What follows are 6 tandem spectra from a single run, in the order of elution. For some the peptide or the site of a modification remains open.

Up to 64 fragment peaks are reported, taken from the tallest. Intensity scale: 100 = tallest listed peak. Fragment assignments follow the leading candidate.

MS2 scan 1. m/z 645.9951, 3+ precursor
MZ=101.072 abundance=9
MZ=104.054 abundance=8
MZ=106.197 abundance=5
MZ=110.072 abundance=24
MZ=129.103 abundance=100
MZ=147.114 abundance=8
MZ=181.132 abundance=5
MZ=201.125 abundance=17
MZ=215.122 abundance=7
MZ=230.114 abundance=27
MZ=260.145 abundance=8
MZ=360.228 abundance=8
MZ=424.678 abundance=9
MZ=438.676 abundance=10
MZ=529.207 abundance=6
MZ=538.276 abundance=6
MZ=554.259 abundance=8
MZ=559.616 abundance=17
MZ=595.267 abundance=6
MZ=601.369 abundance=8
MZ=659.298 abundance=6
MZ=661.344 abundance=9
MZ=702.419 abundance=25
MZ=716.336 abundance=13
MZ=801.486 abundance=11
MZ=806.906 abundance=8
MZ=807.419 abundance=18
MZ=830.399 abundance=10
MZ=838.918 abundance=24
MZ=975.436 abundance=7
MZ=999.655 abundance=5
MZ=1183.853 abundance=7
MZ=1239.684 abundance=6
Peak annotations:
147.11 → y1
360.23 → y3
601.37 → y5
702.42 → y6
801.49 → y7
838.92 → y15^2
559.62 → y15^3
260.15 → b2
129.10 → y1-H2O
830.40 → y15-NH3^2
659.30 → b12-H2O^2
716.34 → b13-NH3^2
101.07 → imm. Q
104.05 → imm. M
110.07 → imm. H
Peptide: KMPGHM(ox)GNEHVTIQNVK
P(correct): 0.90

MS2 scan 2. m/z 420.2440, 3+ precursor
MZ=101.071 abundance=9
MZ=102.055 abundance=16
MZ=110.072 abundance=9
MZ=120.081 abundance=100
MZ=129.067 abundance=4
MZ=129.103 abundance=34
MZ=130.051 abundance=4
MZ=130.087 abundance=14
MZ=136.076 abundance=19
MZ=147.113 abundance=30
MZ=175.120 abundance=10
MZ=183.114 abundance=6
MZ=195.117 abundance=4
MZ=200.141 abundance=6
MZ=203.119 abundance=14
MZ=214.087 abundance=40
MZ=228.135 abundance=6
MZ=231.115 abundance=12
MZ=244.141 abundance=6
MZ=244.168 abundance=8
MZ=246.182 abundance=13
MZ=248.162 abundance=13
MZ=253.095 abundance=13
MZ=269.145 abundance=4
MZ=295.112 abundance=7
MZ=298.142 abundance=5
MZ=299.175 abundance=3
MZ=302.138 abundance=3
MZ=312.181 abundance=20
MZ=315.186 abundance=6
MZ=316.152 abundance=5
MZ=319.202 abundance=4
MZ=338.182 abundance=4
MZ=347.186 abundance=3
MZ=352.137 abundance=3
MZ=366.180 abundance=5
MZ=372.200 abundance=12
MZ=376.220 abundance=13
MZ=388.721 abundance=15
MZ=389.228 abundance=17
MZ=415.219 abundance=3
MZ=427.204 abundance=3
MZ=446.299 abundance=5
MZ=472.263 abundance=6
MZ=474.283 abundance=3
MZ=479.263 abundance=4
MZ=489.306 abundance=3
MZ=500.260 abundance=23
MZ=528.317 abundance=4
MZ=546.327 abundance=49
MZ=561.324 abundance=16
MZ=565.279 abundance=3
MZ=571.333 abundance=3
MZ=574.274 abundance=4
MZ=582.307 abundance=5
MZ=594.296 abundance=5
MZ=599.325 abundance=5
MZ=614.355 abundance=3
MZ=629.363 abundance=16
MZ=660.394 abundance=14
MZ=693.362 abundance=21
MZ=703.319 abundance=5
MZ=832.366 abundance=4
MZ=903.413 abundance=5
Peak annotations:
147.11 → y1
246.18 → y2
446.30 → y4
561.32 → y5
660.39 → y6
244.14 → b2
372.20 → b3
500.26 → b4
599.33 → b5
129.10 → y1-H2O
130.09 → y1-NH3
582.31 → b5-NH3
472.26 → a4
571.33 → a5
101.07 → imm. Q
Peptide: RSQQVVDSLVK
P(correct): 0.99
Probable second peptide in the scan: KNLAEEFDHR (3+), giving y1 175.12, y2 312.18, y3 427.20, y4 574.27, y5 703.32, y6 832.37

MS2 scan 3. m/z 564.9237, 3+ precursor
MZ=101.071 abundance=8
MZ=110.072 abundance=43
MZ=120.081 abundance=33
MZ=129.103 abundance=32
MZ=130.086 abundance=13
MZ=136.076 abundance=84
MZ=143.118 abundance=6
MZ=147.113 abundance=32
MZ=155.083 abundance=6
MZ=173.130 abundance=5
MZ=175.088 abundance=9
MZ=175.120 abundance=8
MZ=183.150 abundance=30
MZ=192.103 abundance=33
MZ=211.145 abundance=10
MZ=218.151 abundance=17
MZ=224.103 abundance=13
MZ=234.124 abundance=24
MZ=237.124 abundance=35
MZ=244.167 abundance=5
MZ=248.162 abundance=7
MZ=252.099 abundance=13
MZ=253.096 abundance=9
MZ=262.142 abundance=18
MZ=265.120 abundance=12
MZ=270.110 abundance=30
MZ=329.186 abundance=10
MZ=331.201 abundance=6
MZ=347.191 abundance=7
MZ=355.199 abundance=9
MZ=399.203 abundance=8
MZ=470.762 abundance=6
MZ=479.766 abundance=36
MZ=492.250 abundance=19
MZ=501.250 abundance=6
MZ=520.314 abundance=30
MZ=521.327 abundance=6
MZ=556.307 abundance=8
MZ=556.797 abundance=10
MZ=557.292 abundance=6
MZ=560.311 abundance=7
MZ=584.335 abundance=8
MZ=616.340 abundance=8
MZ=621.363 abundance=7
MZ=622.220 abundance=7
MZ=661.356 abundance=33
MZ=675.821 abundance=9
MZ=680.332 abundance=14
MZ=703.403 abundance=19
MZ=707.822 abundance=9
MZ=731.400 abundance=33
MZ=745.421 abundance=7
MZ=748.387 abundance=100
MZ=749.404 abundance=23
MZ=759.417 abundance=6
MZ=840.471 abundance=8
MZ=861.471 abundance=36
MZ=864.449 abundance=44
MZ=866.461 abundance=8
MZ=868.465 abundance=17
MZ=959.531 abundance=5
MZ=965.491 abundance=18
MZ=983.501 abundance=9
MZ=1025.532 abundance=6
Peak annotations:
147.11 → y1
248.16 → y2
680.33 → y6
129.10 → y1-H2O
130.09 → y1-NH3
707.82 → y12-NH3^2
234.12 → a2
101.07 → imm. Q
110.07 → imm. H
120.08 → imm. F
Peptide: NFQEDEHIGEVM(ox)TK
P(correct): 0.60
Probable second peptide in the scan: DGPLSTNVEAK (2+), giving y2 218.15, b3 270.11, y3 347.19, y6 661.36, y7 748.39, y8 861.47

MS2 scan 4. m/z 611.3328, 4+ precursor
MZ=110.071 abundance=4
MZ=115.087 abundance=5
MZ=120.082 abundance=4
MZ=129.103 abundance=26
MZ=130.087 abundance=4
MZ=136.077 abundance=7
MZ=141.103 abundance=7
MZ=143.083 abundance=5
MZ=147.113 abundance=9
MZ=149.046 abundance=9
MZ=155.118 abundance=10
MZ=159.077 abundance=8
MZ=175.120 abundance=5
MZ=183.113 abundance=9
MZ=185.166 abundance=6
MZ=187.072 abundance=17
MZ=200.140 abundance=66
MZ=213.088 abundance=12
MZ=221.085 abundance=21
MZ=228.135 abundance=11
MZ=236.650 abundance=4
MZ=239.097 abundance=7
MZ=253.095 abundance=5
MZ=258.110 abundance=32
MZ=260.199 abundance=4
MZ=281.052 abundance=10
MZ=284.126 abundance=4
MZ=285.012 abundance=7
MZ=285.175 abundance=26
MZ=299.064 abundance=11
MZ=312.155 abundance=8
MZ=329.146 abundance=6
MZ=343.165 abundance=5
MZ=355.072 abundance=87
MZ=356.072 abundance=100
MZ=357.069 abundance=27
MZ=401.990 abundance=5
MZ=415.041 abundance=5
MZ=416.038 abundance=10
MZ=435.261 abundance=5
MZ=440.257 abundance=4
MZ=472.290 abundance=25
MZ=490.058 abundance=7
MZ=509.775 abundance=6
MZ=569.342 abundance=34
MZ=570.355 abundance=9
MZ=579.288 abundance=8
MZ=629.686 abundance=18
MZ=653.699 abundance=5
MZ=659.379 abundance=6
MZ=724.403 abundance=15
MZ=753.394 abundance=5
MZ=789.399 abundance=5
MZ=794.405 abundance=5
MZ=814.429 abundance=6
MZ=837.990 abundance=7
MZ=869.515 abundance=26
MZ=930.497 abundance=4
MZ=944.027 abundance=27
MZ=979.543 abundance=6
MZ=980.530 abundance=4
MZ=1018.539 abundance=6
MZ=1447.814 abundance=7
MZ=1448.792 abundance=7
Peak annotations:
147.11 → y1
260.20 → y2
659.38 → y7
869.52 → y9
435.26 → y9^2
1447.81 → y14
724.40 → y14^2
837.99 → y16^2
944.03 → y18^2
629.69 → y18^3
979.54 → y19^2
228.14 → b2
343.17 → b3
129.10 → y1-H2O
130.09 → y1-NH3
200.14 → a2
258.11 → DAA internal
284.13 → APD internal
312.16 → PDV internal
329.15 → DAAA internal
579.29 → PHDTK internal
110.07 → imm. H
Peptide: NIDAAAPDVKPHDTKPIGEAAAIK
P(correct): 0.90

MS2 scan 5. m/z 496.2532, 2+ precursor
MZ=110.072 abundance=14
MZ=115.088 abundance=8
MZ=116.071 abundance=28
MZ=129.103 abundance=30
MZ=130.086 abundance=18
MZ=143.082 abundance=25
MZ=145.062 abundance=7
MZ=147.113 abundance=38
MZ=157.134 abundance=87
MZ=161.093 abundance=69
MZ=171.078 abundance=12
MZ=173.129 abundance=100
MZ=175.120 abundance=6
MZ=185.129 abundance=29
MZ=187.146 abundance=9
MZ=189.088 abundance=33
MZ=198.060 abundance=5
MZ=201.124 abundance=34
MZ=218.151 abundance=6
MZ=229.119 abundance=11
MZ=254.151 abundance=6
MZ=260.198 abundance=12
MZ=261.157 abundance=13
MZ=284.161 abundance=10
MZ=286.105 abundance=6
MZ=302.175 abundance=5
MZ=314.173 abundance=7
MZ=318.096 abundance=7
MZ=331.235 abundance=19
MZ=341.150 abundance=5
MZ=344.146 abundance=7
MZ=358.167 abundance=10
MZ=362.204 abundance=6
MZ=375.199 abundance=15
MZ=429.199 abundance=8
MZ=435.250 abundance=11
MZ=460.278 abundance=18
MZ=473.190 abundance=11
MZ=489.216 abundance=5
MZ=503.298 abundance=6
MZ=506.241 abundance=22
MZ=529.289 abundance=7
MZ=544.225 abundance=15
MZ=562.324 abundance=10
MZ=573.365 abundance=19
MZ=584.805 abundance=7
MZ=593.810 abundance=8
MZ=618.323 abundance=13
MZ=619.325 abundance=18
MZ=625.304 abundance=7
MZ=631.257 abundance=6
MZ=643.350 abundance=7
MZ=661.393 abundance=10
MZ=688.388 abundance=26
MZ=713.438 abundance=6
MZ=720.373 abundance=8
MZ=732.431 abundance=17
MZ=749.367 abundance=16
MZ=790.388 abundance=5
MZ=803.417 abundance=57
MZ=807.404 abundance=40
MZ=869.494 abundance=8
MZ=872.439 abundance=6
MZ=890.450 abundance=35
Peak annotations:
147.11 → y1
260.20 → y2
331.24 → y3
460.28 → y4
573.37 → y5
688.39 → y6
803.42 → y7
890.45 → y8
189.09 → b2
129.10 → y1-H2O
130.09 → y1-NH3
872.44 → y8-H2O
171.08 → b2-H2O
286.11 → b3-H2O
161.09 → a2
314.17 → IEA internal
318.10 → SDD internal
344.15 → DDI internal
429.20 → DIEA internal
473.19 → DDIE internal
Peptide: TSDDIEALK
P(correct): 0.99
Probable second peptide in the scan: ALSTIMNNK (2+), giving b2 185.13, y2 261.16, y3 375.20, y4 506.24, y5 619.33, y6 720.37, y7 807.40

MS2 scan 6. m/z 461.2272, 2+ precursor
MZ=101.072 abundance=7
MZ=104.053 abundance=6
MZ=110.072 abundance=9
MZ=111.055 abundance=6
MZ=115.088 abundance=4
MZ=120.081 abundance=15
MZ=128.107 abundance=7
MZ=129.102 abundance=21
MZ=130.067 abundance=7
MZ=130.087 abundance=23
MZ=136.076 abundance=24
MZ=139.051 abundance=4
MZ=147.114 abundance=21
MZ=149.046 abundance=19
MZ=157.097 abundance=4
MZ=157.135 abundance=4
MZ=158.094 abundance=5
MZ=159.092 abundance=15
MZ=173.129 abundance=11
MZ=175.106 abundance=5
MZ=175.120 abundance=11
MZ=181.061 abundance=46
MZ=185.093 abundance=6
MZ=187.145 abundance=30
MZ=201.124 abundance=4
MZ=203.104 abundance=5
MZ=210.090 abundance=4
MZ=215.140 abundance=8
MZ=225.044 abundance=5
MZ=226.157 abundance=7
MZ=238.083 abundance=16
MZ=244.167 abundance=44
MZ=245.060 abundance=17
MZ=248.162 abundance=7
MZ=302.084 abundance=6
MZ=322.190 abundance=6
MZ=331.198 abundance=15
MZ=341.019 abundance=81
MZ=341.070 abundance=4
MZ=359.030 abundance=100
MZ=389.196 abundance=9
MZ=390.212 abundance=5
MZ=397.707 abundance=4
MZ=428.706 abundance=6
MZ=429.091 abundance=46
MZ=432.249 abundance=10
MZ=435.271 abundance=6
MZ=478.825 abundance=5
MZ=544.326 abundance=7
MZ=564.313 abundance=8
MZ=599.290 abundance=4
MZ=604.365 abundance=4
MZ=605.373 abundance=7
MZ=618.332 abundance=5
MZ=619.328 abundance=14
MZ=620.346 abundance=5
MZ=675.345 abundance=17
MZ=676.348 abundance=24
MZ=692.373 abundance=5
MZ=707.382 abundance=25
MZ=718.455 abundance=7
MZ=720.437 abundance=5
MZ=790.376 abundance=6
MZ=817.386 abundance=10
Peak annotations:
175.12 → y1
322.19 → y2
435.27 → y3
564.31 → y4
692.37 → y5
158.09 → y1-NH3
675.35 → y5-NH3
790.38 → y6-NH3
101.07 → imm. Q
120.08 → imm. F
Peptide: NDQELFR
P(correct): 0.90

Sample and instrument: Species of origin: Saccharomyces cerevisiae. Conditions of this sample: material: mitochondria; genotype: fmp40 deletion; method: Orbitrap Exploris 480, DDA positive mode. The protease used was trypsin. The data were collected using HCD fragmentation.